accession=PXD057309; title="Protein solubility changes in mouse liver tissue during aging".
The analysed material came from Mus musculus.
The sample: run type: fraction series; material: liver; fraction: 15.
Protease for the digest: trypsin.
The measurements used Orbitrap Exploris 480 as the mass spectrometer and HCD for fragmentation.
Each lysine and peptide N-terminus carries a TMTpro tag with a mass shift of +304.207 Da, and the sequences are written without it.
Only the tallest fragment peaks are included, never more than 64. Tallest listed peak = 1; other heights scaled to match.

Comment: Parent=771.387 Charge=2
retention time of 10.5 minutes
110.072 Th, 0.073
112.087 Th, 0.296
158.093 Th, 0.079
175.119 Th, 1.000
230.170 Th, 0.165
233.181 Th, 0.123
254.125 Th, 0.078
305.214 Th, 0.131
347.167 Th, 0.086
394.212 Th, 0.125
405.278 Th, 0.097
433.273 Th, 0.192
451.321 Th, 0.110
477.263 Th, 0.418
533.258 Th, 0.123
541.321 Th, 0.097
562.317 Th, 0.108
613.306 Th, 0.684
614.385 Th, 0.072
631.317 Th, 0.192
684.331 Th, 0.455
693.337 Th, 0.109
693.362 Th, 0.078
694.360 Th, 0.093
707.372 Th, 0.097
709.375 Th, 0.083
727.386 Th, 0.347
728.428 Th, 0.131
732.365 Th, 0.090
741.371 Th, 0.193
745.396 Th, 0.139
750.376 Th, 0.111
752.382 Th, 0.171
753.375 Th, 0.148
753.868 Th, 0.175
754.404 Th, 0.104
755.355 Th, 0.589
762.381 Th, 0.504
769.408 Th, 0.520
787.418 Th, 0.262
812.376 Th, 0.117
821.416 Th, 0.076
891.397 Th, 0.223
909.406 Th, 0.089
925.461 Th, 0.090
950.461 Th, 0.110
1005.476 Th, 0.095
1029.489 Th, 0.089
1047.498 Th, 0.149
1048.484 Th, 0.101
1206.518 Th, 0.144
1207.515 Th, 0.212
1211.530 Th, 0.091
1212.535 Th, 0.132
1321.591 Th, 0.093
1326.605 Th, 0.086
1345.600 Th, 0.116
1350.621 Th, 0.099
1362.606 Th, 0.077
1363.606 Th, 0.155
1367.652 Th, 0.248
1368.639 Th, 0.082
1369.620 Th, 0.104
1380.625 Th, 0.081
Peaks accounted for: 112.087 is imm(R-NH3); 158.093 is y1-NH3; 175.119 is y1; 305.214 is tag ion; 347.167 is y3; 394.212 is y8 2+; 477.263 is b2; 533.258 is y10 2+; 684.331 is b11 2+; 755.355 is b4; 762.381 is parent-H2O 2+; 769.408 is y8-H2O; 787.418 is y8; 812.376 is b5; 925.461 is b6; 1047.498 is y10-H2O; 1048.484 is y10-NH3; 1350.621 is b11-NH3; 1367.652 is b11
Likeliest peptide: GDYDGIGGRGDR
Conf.: 0.99
Formula: C57[13C]7H101N19[15N]2O23
Matched intensity: 47%
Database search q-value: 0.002
Protein: ATP-dependent RNA helicase DDX3X (Ddx3x, Q62167)
Position in protein: 102-113
Organism: Mus musculus
Residues the ladder does not order: G1-D2, Y3-D4, G7-R9, G10-D11